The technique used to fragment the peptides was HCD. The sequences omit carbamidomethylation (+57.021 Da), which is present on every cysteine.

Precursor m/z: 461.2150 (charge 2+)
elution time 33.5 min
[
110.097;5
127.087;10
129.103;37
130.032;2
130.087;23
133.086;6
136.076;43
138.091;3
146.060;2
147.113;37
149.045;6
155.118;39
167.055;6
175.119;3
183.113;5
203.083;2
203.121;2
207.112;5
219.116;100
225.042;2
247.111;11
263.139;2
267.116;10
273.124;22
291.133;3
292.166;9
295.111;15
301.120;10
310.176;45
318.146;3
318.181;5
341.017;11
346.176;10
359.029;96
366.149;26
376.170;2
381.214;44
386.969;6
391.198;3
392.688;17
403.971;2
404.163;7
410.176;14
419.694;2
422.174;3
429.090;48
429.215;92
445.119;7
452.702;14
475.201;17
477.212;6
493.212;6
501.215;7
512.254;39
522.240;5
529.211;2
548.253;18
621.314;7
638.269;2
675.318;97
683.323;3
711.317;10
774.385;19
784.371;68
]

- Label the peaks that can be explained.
  y1 at 147.113, y2 at 310.176, y3 at 381.214, y4 at 512.254, y5 at 675.318, y6 at 774.385, b2 at 247.111, b3 at 410.176, y1-H2O at 129.103, y1-NH3 at 130.087, y2-H2O at 292.166, b2-CH4SO at 183.113, b3-CH4SO at 346.176, b5-CH4SO at 548.253, b6-CH4SO at 711.317, a2 at 219.116, precursor-CH4SO++ at 429.215, precursor-NH3++ at 452.702, internal MA at 203.083, internal VY at 263.139, internal YM-CO at 267.116, internal YM at 295.111, internal YMA at 366.149, internal YMAY at 529.211, imm Y at 136.076

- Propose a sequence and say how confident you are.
  M(ox)VYMAYK (99%)